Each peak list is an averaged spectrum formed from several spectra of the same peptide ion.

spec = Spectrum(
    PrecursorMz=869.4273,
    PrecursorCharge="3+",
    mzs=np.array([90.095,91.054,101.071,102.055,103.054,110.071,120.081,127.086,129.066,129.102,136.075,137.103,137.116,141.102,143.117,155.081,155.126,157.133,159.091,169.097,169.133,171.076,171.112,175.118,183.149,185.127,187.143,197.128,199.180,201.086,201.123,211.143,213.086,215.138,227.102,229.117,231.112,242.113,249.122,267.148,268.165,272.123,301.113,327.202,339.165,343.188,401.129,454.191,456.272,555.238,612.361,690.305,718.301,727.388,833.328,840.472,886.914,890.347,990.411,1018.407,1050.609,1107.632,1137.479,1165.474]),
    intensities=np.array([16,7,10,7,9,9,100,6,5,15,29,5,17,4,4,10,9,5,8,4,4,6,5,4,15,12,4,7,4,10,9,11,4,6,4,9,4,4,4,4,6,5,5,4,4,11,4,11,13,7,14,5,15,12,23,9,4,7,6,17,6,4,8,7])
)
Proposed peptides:
  DR(+10)GDTYNGQFFTSGPLIDGVLGMK(+8) (confidence 99%)
Modified residues: a heavy SILAC label on R2 and a heavy SILAC label on K24
Matched intensity: 48%
From protein: Colicin I receptor (cirA, P17315)
Position in protein: 179-202
Taxon: Escherichia coli
Assigned peaks:
* 101.071 = imm(Q)
* 120.081 = imm(F)
* 136.075 = imm(Y)
* 137.116 = y1-H2O+
* 155.126 = y1+
* 242.113 = int SGP
* 268.165 = int GPL
* 272.123 = int DGV
* 327.202 = int GVLG
* 339.165 = b3+
* 343.188 = y3+
* 454.191 = b4+
* 456.272 = y4+
* 555.238 = b5+
* 612.361 = y6+
* 690.305 = a6+
* 718.301 = b6+
* 727.388 = y7+
* 840.472 = y8+
* 1050.609 = y10+
* 1107.632 = y11+

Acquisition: The sample comes from Escherichia coli. Which fragmentation method? HCD.